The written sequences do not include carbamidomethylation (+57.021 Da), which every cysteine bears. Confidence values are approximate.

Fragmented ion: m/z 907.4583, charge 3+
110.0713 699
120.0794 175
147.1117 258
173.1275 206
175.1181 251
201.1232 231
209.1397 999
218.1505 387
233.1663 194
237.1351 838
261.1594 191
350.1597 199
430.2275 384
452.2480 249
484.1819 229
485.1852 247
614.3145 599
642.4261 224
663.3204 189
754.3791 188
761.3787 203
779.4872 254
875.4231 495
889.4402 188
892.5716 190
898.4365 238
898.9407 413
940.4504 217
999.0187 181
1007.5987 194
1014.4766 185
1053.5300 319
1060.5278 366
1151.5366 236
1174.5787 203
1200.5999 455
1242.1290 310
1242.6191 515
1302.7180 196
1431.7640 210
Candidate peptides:
#1 HVMNLESVNTYEGTHDIHALILGR selected as M+1 [65%]
#2 HVMNLESVN(deam)TYEGTHDIHALILGR [20%]
Protein: Glutaryl-CoA dehydrogenase, mitochondrial (GCDH, Q2KHZ9) | Neutral mass: 2719.353 Da (M+1 peak)
Peak annotations, assuming the first: 110.0713 [imm. H]; 175.1181 [y1]; 209.1397 [a2]; 237.1351 [b2]; 350.1597 [b3-H2O]; 642.4261 [y6]; 779.4872 [y7]; 892.5716 [y8]; 1007.5987 [y9]; 1242.1290 [y22²⁺]; 1302.7180 [y12]; 1431.7640 [y13]

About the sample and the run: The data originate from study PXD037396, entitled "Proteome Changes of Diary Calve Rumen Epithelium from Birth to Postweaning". Source organism: Bos taurus. Sample conditions: strain: Holstein; material: rumen epithelium. Digestion protease: trypsin. Acquisition: HCD on Q Exactive HF.